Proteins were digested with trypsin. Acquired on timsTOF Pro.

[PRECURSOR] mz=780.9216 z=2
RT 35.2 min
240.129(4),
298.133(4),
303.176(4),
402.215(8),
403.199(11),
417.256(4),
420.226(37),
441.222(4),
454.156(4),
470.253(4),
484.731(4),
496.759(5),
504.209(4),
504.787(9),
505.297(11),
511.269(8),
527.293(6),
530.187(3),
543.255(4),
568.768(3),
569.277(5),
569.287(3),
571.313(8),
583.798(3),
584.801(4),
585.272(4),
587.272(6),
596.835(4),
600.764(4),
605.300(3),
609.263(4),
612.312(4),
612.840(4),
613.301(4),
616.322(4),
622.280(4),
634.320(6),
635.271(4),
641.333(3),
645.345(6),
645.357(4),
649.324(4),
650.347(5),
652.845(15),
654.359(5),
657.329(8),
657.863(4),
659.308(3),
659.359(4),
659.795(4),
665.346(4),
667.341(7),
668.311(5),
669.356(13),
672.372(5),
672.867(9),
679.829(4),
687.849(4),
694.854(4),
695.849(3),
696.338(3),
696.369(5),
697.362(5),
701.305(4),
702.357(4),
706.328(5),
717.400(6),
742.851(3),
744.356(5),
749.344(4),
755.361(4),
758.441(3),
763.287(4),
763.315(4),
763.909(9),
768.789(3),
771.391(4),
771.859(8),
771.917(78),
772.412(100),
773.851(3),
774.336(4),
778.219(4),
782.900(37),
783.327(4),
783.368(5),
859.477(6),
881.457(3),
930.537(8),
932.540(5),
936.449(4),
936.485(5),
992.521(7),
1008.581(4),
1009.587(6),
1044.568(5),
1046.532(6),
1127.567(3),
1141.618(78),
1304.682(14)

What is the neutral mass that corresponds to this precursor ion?
Subtract 1.00728 from the m/z and multiply the result by 2: 1559.829 Da.

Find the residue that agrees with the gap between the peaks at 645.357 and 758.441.
Observed difference: 113.084. Matching residue: leucine or isoleucine (L/I). Residue mass: 113.084.

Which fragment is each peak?
y5 645.357
y6 758.441
y7 859.477
y8 930.537
y9 1044.568
y10 1141.618
y10^2+ 571.313
y11 1304.682
y11^2+ 652.845
b3 420.226
b6 702.357
b3-H2O 402.215
b3-NH3 403.199
b5-H2O 613.301
b10-NH3 1127.567
prec-H2O^2+ 771.917
prec-NH3^2+ 772.412

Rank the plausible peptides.
QKYPNATIVEIER
Est. probability: 99%
Close rivals: -

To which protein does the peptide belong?
Putative beta-lactamase-inhibitor-like PepSY-like domain-containing protein (E1I98_17580, A0A4R4GDZ2), residues 183 to 195; the same sequence is also encoded elsewhere (other genes: 5).

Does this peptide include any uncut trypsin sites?
The chain stayed uncut after K2, which makes 1.

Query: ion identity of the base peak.
The signal at m/z 772.412 is annotated prec-NH3^2+: the whole peptide after loss of ammonia.